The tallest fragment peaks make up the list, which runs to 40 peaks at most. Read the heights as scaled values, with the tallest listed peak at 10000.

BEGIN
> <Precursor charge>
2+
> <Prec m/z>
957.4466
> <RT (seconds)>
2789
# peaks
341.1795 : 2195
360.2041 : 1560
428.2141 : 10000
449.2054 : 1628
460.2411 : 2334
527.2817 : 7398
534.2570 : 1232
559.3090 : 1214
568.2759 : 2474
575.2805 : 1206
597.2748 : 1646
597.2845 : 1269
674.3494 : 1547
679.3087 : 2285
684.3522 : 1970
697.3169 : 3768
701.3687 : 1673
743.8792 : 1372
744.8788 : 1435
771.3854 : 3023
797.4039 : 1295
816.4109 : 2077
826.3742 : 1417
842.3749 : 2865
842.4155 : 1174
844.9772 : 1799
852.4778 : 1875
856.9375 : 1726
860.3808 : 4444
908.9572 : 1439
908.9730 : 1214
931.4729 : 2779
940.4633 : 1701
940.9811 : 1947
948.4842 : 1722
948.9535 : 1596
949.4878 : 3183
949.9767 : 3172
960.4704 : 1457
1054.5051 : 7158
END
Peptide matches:
1) GIYDFTYPDAPDVTPDK (0.90)
Mods: none; Chemical formula: C88H124N18O30; Theoretical neutral mass: 1912.8731 Da; Error: +2.9 ppm; Intensity explained: 33%; Bonds covered: 7 of 16; Protein: SusD/RagB family nutrient-binding outer membrane lipoprotein (E1J06_18920, A0A4R4HEP0); Position in protein: 391-407; Species: Phocaeicola dorei
Fragment assignments: 341.1795 [y_3-H2O] | 449.2054 [b_4] | 460.2411 [y_4] | 559.3090 [y_5] | 679.3087 [b_6-H2O] | 697.3169 [b_6] | 771.3854 [y_7] | 842.3749 [b_7-H2O] | 842.4155 [y_8] | 860.3808 [b_7] | 1054.5051 [y_10]

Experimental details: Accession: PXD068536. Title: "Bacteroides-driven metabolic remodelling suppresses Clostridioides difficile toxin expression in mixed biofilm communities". The specimen is from Phocaeicola dorei CL02T00C15. Sample details: strain: CL02T00C15; medium: SAB+ broth. Proteolysis was carried out with trypsin. Acquired on timsTOF Pro.